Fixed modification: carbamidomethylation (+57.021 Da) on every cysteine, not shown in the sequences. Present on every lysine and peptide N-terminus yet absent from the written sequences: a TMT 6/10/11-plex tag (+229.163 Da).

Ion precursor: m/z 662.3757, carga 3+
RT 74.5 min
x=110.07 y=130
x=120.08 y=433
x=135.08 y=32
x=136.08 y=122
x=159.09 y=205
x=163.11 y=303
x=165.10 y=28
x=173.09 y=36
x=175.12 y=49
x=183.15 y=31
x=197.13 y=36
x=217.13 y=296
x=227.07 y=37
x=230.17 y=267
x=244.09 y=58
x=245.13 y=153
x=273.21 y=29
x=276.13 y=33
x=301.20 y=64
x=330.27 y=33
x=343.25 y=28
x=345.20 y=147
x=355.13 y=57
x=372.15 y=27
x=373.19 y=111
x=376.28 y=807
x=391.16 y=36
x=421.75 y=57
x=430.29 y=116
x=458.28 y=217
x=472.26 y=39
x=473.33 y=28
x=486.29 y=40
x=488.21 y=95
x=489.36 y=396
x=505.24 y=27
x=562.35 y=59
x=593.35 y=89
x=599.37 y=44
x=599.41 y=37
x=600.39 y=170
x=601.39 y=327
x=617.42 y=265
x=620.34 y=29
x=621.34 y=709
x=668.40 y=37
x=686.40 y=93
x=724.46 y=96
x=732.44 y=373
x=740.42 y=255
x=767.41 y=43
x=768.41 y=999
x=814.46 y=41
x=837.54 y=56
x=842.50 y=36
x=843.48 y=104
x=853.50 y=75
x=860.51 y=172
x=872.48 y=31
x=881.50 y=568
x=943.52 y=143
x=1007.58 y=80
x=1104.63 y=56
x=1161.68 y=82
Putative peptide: DIYFLPFQDQLK (almost certain)
PTMs: only the fixed ones
Monoisotopic mass: 1984.1075 Da
Error: -1.1 ppm
Backbone bonds with an ion: 11 of 11
From protein: von Willebrand factor A domain-containing protein 8 (Vwa8, Q8CC88)
Organism: Mus musculus
Order taken from the database: none
Peak annotations: 376.28 is y1, 489.36 is y2, 617.42 is y3, 732.44 is y4, 860.51 is y5, 1007.58 is y6, 1104.63 is y7, 345.20 is b1, 458.28 is b2, 621.34 is b3, 768.41 is b4, 881.50 is b5, 599.41 is y3-H2O, 600.39 is y3-NH3, 842.50 is y5-H2O, 843.48 is y5-NH3, 421.75 is y5-H2O^2, 430.29 is a2, 593.35 is a3, 740.42 is a4, 853.50 is a5, 217.13 is int. PF-CO, 244.09 is int. QD, 245.13 is int. PF, 276.13 is int. FQ, 372.15 is int. QDQ, 373.19 is int. PFQ, 391.16 is int. FQD, 488.21 is int. PFQD, 120.08 is Imm-F, 136.08 is Imm-Y, 230.17 is tag ion

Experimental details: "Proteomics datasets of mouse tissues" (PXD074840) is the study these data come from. Organism of origin: Mus musculus. Conditions of this sample: strain: C57BL/6N; sex: male and female mixed in TMT set. Digest: trypsin. The instrument in this experiment was Orbitrap Exploris 240; ions were fragmented by HCD.